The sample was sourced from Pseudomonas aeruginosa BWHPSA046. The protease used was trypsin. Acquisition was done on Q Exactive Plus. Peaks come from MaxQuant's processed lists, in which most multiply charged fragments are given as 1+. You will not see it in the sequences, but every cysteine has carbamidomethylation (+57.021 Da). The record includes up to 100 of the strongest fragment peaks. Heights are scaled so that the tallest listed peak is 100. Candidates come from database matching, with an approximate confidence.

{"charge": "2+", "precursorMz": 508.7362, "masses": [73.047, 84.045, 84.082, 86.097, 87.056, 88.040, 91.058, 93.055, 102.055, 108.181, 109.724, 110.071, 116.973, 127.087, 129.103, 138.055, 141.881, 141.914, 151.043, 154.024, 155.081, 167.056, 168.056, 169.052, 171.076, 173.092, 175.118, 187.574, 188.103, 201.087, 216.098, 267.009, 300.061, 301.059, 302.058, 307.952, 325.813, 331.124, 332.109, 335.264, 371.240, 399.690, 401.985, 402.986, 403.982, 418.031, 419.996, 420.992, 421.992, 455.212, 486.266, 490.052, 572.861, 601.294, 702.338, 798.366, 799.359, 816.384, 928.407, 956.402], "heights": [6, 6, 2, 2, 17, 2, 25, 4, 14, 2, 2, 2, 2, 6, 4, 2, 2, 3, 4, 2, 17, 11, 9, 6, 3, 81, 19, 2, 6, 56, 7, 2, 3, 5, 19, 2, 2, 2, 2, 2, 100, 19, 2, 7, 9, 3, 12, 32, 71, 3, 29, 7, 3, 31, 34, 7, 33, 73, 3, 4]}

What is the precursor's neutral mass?
Subtract 1.00728 from the m/z and multiply the result by 2: 1015.458 Da.

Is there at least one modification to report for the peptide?
No.

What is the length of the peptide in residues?
It contains 9 residues.

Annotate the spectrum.
175.118 y1, 371.240 y3, 486.266 y4, 601.294 y5, 702.338 y6, 816.384 y7, 201.087 b2, 798.366 y7-18, 799.359 y7-17, 399.690 y7-18(2+), 928.407 y8-17, 173.092 a2, 188.103 int(NT-28), 216.098 int(NT), 331.124 int(NTD), 332.109 int(TDD), 84.045 immonium E-18, 87.056 immonium N, 88.040 immonium D, 102.055 immonium E

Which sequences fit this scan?
#1 AENTDDPVR	confident, 99%